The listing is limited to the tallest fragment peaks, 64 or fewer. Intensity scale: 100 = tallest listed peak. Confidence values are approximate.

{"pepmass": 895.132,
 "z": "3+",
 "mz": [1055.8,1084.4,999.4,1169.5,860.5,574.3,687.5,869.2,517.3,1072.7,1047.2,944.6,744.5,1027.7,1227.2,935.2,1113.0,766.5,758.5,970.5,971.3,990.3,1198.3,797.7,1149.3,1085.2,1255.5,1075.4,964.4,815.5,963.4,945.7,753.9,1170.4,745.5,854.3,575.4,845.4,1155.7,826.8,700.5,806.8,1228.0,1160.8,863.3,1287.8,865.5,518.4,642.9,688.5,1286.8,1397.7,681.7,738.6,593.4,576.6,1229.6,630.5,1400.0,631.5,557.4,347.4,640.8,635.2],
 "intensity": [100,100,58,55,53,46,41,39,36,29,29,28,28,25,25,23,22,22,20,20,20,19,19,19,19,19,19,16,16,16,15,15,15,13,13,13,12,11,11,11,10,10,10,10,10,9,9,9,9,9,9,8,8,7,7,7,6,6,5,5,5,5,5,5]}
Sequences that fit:
* RVEESVVNQGWITLQEAGINLD[Carbamidomethyl]R: uncertain
* RVEESVVNQGWITLQE[Carbamidomethyl]AGINLDR: outside chance
Observed mass: 2682.374 Da
Peaks accounted for (first sequence):
347.4 → y2
557.4 → y4-NH3
574.3 → y4
575.4 → y4 isotope
593.4 → y10(2+)
642.9 → b11(2+)
687.5 → y5
688.5 → y5 isotope
700.5 → b6 or y12(2+)
744.5 → y6
745.5 → y6 isotope
806.8 → b14(2+)
815.5 → y7
935.2 → b16(2+)
944.6 → y8
945.7 → y8 isotope
970.5 → b17(2+)
990.3 → b18-H2O(2+)
999.4 → b18(2+)
1055.8 → b19(2+)
1072.7 → y9
1113.0 → b20(2+)
1169.5 → b21(2+)
1255.5 → b22(2+) or y22-H2O(2+)
1286.8 → y11
1397.7 → b12
1400.0 → y12

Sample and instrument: Taxon: Homo sapiens. Experimental condition: strain: MDA-MB-231; material: cells; extract: avidin pulldown of biotinylated proteins. Enzyme: trypsin. Instrument = LTQ Orbitrap Velos. Fragment m/z values are accurate only to about 0.5.